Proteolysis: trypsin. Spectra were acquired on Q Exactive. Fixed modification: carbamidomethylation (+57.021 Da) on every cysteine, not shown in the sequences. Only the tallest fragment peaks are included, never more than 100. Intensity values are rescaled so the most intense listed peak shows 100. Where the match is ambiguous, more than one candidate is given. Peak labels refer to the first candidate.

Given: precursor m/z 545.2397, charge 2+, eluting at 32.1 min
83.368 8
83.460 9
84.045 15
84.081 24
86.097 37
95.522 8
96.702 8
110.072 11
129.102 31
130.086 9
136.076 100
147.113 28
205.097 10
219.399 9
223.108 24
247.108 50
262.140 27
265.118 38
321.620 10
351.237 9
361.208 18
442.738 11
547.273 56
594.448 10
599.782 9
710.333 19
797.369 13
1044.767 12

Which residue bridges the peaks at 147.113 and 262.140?
The distance between the peaks is 115.027, which fits the residue mass of aspartate (D), 115.027.

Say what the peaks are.
147.113 [y1], 262.140 [y2], 361.208 [y3], 547.273 [y5], 710.333 [y6], 797.369 [y7], 129.102 [y1-H2O], 130.086 [y1-NH3], 265.118 [a2], 84.045 [immonium E-H2O], 84.081 [immonium K-NH3], 136.076 [immonium Y]

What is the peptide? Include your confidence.
* EYSYGEVDK	99%

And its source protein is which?
long-chain-fatty-acid--CoA ligase (zgc:101540, A0A8C4EJM4), residues 88 to 96.

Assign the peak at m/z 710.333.
The peak at m/z 710.333 is assigned to y6, which represents the last 6 residues (YGEVDK), charge 1+.

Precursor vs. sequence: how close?
The mass error is -1.3 ppm, as the calculated m/z is 545.2404.